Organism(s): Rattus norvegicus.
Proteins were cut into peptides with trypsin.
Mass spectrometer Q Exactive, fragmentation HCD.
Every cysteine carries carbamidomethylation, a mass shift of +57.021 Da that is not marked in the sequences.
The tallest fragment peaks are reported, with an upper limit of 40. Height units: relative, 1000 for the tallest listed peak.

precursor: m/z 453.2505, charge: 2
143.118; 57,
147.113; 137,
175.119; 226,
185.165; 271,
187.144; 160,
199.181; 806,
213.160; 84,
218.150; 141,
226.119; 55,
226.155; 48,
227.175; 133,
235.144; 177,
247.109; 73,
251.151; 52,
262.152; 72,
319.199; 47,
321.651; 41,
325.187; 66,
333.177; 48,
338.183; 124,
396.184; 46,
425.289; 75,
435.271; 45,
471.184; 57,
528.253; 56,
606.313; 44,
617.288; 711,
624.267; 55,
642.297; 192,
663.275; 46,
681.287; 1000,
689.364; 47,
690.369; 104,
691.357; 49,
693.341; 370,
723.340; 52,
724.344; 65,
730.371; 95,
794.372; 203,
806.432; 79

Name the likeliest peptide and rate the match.
VLSSAETAK (confident)

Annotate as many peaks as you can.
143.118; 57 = unknown,
147.113; 137 = y1,
175.119; 226 = unknown,
185.165; 271 = a2,
187.144; 160 = unknown,
199.181; 806 = unknown,
213.160; 84 = b2,
218.150; 141 = y2,
226.119; 55 = unknown,
226.155; 48 = unknown,
227.175; 133 = unknown,
235.144; 177 = unknown,
247.109; 73 = unknown,
251.151; 52 = unknown,
262.152; 72 = unknown,
319.199; 47 = y3,
321.651; 41 = unknown,
325.187; 66 = unknown,
333.177; 48 = unknown,
338.183; 124 = unknown,
396.184; 46 = unknown,
425.289; 75 = unknown,
435.271; 45 = unknown,
471.184; 57 = unknown,
528.253; 56 = unknown,
606.313; 44 = y6,
617.288; 711 = unknown,
624.267; 55 = unknown,
642.297; 192 = unknown,
663.275; 46 = unknown,
681.287; 1000 = unknown,
689.364; 47 = unknown,
690.369; 104 = unknown,
691.357; 49 = unknown,
693.341; 370 = y7,
723.340; 52 = unknown,
724.344; 65 = unknown,
730.371; 95 = unknown,
794.372; 203 = unknown,
806.432; 79 = y8

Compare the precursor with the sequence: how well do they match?
Taking 453.2506 as the calculated m/z, the error equals -0.1 ppm.

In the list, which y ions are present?
y1, y2, y3, y6, y7 and y8.

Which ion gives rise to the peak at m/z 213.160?
The ion b2 accounts for m/z 213.160: the first 2 residues (VL), charge 1+.